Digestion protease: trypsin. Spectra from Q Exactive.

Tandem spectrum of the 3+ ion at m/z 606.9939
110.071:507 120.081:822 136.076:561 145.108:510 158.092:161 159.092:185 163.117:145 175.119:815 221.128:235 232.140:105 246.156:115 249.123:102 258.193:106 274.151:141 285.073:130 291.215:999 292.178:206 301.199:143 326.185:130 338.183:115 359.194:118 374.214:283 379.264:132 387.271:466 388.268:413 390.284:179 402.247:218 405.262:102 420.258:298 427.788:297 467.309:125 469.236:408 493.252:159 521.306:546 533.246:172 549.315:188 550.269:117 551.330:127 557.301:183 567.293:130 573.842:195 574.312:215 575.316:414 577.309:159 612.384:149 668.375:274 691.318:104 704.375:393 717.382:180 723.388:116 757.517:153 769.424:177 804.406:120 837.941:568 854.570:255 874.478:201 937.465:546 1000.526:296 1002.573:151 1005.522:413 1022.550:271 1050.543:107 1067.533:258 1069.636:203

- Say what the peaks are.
  175.12: y1; 374.21: y3; 691.32: y6; 804.41: y7; 1000.53: y9; 232.14: b1; 550.27: b4; 723.39: b12++; 158.09: y1-NH3; 533.25: b4-NH3; 120.08: F immonium; 145.11: intact tag

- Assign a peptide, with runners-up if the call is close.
  [iTRAQ4plex]-SFGNLRPVLAMDAQR
Reliability: 0.98

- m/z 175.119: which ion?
  The ion y1 gives the peak at m/z 175.119; it corresponds to the last residue (R), charge 1+.

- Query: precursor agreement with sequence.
  The error is -5.1 ppm, given a calculated m/z of 606.9970.

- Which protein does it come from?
  Integrin alpha-M (Itgam, P05555), residues 744 to 758 (not unique: other genes encoding it, 7).

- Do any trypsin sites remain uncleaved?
  There are none.